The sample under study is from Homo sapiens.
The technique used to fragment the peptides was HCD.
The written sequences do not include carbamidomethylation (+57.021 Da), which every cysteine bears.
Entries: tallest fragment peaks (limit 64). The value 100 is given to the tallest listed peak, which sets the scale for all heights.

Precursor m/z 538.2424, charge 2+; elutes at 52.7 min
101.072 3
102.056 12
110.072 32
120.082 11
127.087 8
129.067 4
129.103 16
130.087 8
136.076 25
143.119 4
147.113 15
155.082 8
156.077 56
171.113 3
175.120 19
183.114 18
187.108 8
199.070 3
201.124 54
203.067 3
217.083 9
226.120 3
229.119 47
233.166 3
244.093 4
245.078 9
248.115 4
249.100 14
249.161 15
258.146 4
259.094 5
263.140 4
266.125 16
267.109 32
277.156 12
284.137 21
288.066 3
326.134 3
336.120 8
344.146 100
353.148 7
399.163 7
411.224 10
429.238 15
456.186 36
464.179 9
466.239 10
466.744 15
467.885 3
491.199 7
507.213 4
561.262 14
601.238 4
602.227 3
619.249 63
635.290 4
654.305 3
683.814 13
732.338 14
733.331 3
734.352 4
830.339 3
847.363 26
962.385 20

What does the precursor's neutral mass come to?
1074.470 Da; that is (m/z − 1.00728) times 2.

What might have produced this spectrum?
* IDDIYGDQH, confident, 99%

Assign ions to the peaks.
b3: 344.146
y5: 619.249
y1: 156.077
a2: 201.124
b2: 229.119
y4: 456.186
immonium H: 110.072
y2-NH3: 267.109
y7: 847.363
immonium Y: 136.076
y2: 284.137
y8: 962.385
y2-H2O: 266.125
int IY-CO: 249.161
y6: 732.338
int IY: 277.156
int YGDQ: 464.179
int YGD: 336.120
y3: 399.163
int DDIY: 507.213
y5-H2O: 601.238
int DQ: 244.093
immonium Q: 101.072
y7-NH3: 830.339
b3-H2O: 326.134
y5-NH3: 602.227